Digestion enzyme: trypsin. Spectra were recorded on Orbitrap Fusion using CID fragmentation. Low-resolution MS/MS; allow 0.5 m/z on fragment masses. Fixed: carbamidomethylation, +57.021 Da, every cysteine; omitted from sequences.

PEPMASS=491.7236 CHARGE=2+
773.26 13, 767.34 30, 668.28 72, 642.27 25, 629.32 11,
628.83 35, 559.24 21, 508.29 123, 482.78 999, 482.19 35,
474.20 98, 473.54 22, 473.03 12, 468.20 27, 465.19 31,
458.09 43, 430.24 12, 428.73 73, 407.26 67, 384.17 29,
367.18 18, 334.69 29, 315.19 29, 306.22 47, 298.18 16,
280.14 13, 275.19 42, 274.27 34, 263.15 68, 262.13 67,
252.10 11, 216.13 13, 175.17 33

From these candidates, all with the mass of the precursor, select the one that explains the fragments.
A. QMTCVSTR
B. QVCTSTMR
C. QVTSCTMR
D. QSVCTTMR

D (QSVCTTMR).

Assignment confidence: high
Peak annotations:
175.17 → y1+
216.13 → b2+
298.18 → b3-NH3+
306.22 → y2+
315.19 → b3+
334.69 → y5++
384.17 → y6++
407.26 → y3+
482.78 → p-H2O++
508.29 → y4+
559.24 → b5-NH3+
668.28 → y5+
767.34 → y6+